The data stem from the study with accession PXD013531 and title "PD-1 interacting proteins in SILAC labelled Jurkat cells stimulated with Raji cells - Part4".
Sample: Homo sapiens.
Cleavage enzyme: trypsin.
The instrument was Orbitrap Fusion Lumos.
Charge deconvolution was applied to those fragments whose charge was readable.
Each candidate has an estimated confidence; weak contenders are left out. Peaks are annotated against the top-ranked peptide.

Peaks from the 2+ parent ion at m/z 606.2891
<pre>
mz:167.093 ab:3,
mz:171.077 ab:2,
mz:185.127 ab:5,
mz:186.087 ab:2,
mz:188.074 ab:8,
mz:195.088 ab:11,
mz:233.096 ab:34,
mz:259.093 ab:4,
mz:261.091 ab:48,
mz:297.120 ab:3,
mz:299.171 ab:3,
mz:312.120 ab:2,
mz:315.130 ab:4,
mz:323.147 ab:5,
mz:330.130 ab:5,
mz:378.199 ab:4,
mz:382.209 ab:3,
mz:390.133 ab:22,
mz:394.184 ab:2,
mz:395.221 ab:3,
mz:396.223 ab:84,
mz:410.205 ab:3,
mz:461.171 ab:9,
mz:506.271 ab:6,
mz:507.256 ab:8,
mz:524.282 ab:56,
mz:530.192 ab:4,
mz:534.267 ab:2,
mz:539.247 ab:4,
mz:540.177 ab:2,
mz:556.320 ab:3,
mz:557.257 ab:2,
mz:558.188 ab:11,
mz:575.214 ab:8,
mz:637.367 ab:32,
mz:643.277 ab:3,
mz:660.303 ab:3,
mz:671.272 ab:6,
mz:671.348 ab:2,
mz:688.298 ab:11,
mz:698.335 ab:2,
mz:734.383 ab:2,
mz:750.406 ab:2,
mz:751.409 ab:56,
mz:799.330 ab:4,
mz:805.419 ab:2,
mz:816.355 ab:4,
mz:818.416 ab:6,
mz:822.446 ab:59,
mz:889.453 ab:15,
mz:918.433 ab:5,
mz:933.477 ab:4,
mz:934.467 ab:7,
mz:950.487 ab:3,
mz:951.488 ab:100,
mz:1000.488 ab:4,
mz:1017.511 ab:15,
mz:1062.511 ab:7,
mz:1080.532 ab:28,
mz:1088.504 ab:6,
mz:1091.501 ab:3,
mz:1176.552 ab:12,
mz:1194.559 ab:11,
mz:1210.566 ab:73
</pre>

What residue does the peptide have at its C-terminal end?
R, arginine.

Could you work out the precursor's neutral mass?
1210.564 Da, from (m/z − 1.00728) × 2.

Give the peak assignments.
y1 +R(+10.01) (185.127); y2 +N (299.171); y3 +P (396.223); y4 +Q (524.282); y5 +I (637.367); y6 +N (751.409); y7 +A (822.446); y8 +E (951.488); y9 +E (1080.532); b2 +ME (261.091); b3 +E (390.133); b4 +A (461.171); b5 +N (575.214); b6 +I (688.298); b7 +Q (816.355); y4-H2O (506.271); y4-NH3 (507.256); y6-NH3 (734.383); y7-NH3 (805.419); y8-H2O (933.477); y8-NH3 (934.467); b5-NH3 (558.188); b6-NH3 (671.272); b7-NH3 (799.330); a2 (233.096); a6 (660.303); internal AN (186.087); internal EE (259.093); internal EAN-H2O (297.120); internal EEA-H2O (312.120); internal EAN (315.130); internal EEA (330.130)

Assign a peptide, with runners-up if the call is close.
MEEANIQPNR(+10.01), 0.99